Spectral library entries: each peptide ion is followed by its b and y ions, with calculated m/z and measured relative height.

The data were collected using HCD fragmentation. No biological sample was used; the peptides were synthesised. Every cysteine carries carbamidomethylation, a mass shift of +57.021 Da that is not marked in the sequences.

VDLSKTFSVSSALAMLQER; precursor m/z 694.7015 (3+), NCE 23
175.119 <0.082> <y1>
304.162 <0.120> <y2>
432.220 <0.292> <y3>
489.269 <0.091> <b9 2+>
545.304 <0.404> <y4>
576.301 <0.116> <b11 2+>
602.821 <0.382> <y11 2+>
611.819 <0.238> <b12 2+>
668.361 <0.279> <b13 2+>
676.345 <1.000> <y5>
703.880 <0.219> <b14 2+>
747.382 <0.928> <y6>
825.942 <0.160> <b16 2+>
860.466 <0.332> <y7>
931.503 <0.142> <y8>
977.530 <0.130> <b9>
1064.562 <0.100> <b10>
1222.631 <0.197> <b12>

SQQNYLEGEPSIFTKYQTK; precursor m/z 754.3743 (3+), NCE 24
147.113 <0.159> <y1>
216.098 <1.000> <b2>
344.156 <0.275> <b3>
458.199 <0.140> <b4>
514.792 <0.093> <y8 2+>
606.835 <0.553> <y10 2+>
621.263 <0.268> <b5>
699.867 <0.664> <y12 2+>
734.347 <0.133> <b6>
764.388 <0.677> <y13 2+>
820.930 <0.783> <y14 2+>
902.462 <0.387> <y15 2+>
915.493 <0.158> <y7>
959.483 <0.237> <y16 2+>
1023.513 <0.357> <y17 2+>
1212.662 <0.207> <y10>

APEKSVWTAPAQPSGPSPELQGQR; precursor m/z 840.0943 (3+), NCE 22
169.097 <0.020> <b2>
175.119 <0.016> <y1>
360.199 <0.043> <y3>
414.222 <0.052> <y7 2+>
485.753 <0.018> <b9 2+>
488.258 <0.029> <y4>
506.265 <0.114> <y9 2+>
534.280 <0.027> <b10 2+>
534.775 <0.105> <y10 2+>
569.798 <0.045> <b11 2+>
601.342 <0.015> <y5>
612.335 <0.026> <b6>
626.818 <1.000> <y12 2+>
633.828 <0.234> <b12 2+>
682.354 <0.048> <b13 2+>
690.847 <0.073> <y13 2+>
725.870 <0.026> <b14 2+>
726.365 <0.027> <y14 2+>
754.381 <0.033> <b15 2+>
774.892 <0.444> <y15 2+>
798.414 <0.104> <b7>
810.410 <0.129> <y16 2+>
827.437 <0.101> <y7>
846.423 <0.030> <b17 2+>
899.462 <0.098> <b8>
914.469 <0.014> <y8>
953.974 <0.015> <y18 2+>
970.499 <0.357> <b9>
1011.522 <0.141> <y9>
1068.543 <0.091> <y10>
1080.042 <0.017> <b21 2+>
1138.589 <0.060> <b11>
1155.575 <0.039> <y11>
1252.628 <0.463> <y12>
1266.648 <0.285> <b12>
1380.687 <0.019> <y13>
1451.724 <0.014> <y14>
1507.754 <0.016> <b15>

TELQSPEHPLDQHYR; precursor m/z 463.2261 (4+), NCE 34
175.119 <0.301> <y1>
231.098 <0.386> <b2>
238.124 <0.093> <y3 2+>
338.182 <0.157> <y2>
355.846 <0.041> <y8 3+>
431.211 <0.085> <y10 3+>
460.221 <0.029> <y11 3+>
464.735 <0.376> <y7 2+>
475.241 <0.117> <y3>
533.265 <0.197> <y8 2+>
603.300 <0.323> <y4>
646.313 <0.270> <y10 2+>
689.829 <0.265> <y11 2+>
718.327 <0.220> <y5>
831.411 <0.137> <y6>
928.464 <1.000> <y7>
1065.522 <0.046> <y8>

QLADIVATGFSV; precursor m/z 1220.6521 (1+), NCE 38
205.118 <0.106> <y2>
242.150 <0.619> <b2>
313.187 <0.346> <b3>
409.208 <0.050> <y4>
428.214 <1.000> <b4>
510.256 <0.054> <y5>
541.298 <0.194> <b5>
640.366 <0.070> <b6>